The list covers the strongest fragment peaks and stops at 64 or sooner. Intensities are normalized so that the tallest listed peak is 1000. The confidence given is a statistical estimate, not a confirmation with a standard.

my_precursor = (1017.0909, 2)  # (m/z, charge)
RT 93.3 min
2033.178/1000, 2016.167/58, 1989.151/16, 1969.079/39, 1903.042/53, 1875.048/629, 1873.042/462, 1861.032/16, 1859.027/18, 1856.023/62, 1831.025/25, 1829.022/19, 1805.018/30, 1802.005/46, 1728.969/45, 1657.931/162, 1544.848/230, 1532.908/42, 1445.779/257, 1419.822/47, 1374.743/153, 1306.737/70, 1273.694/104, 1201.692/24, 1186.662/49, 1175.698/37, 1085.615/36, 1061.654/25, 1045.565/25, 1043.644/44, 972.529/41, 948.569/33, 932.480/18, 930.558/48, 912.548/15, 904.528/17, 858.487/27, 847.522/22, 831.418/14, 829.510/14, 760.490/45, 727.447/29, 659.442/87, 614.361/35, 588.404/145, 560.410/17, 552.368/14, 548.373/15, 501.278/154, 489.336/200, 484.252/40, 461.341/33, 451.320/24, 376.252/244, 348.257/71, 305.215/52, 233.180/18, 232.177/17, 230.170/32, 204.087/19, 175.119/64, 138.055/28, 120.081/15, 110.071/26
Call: (+304.21)-AIVATSTLNMLIPSAAR
How sure: 0.99
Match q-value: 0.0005
Protein's organism: Rattus norvegicus
Peptide ends: one end was not made by the enzyme
Order taken from the database: P13-A16
Marked peaks:
2033.178/1000 (precursor), 2016.167/58 (?), 1989.151/16 (?), 1969.079/39 (?), 1903.042/53 (?), 1875.048/629 (?), 1873.042/462 (?), 1861.032/16 (?), 1859.027/18 (?), 1856.023/62 (?), 1831.025/25 (?), 1829.022/19 (?), 1805.018/30 (?), 1802.005/46 (?), 1728.969/45 (?), 1657.931/162 (y16), 1544.848/230 (y15), 1532.908/42 (b12), 1445.779/257 (y14), 1419.822/47 (b11), 1374.743/153 (y13), 1306.737/70 (b10), 1273.694/104 (y12), 1201.692/24 (?), 1186.662/49 (y11), 1175.698/37 (b9), 1085.615/36 (y10), 1061.654/25 (b8), 1045.565/25 (?), 1043.644/44 (b8-18), 972.529/41 (y9), 948.569/33 (b7), 932.480/18 (?), 930.558/48 (b7-18), 912.548/15 (?), 904.528/17 (?), 858.487/27 (y8), 847.522/22 (b6), 831.418/14 (?), 829.510/14 (b6-18), 760.490/45 (b5), 727.447/29 (y7), 659.442/87 (b4), 614.361/35 (y6), 588.404/145 (b3), 560.410/17 (a3), 552.368/14 (?), 548.373/15 (?), 501.278/154 (y5), 489.336/200 (b2), 484.252/40 (y5-17), 461.341/33 (a2), 451.320/24 (?), 376.252/244 (b1), 348.257/71 (a1), 305.215/52 (tag ion), 233.180/18 (?), 232.177/17 (?), 230.170/32 (?), 204.087/19 (?), 175.119/64 (y1), 138.055/28 (?), 120.081/15 (?), 110.071/26 (?)

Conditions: The specimen is from Rattus norvegicus. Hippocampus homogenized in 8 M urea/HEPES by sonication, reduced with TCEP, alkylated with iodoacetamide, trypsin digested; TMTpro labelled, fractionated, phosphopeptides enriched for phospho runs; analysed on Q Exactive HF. Digested with trypsin. Tandem mass spectra were obtained on Q Exactive HF.